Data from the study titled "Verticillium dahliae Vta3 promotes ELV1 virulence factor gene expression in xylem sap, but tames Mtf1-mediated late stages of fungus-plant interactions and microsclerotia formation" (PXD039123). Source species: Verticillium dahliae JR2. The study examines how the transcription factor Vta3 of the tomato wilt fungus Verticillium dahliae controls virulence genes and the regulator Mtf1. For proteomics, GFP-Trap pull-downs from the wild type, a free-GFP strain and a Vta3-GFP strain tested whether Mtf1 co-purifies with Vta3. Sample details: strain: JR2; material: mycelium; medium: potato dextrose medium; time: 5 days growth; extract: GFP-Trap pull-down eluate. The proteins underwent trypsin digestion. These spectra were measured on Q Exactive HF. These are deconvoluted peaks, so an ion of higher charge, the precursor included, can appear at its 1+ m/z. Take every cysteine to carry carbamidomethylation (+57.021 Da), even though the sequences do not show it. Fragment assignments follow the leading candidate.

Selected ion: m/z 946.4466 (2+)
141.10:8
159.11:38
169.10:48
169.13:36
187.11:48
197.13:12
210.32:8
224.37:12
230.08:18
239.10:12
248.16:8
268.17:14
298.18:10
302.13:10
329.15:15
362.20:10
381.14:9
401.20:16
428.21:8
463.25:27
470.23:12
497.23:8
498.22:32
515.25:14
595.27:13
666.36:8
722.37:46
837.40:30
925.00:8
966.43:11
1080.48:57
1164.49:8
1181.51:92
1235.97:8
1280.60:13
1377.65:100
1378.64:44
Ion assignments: 159.11 (a2), 169.10 (b2-H2O), 169.13 (PV-CO internal), 187.11 (b2), 197.13 (PV internal), 230.08 (DN internal), 248.16 (y2), 268.17 (b3-H2O), 302.13 (SVD internal), 329.15 (VDN internal), 362.20 (y3), 401.20 (b4), 463.25 (y4), 498.22 (b5-NH3), 515.25 (b5), 595.27 (b6-NH3), 722.37 (y7), 837.40 (y8), 966.43 (y9), 1080.48 (y10), 1164.49 (y11-NH3), 1181.51 (y11), 1280.60 (y12), 1377.65 (y13)
Candidate: VSVDNPVTNEDGTTTNTK (confident, 99%)
PTMs: none; Chemical formula: C76H126N22O34; Calculated mass: 1890.8807 Da; Share of listed intensity explained: 82%; Bonds covered: 12 of 17; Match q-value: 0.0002; Protein match: rRNA 2'-O-methyltransferase fibrillarin (BJF96_g9615, A0A2J8FH27); Neutral mass: 1890.879 Da; Residues whose order the peaks leave open: V1-S2, V3-D4, G12-T14, T17-K18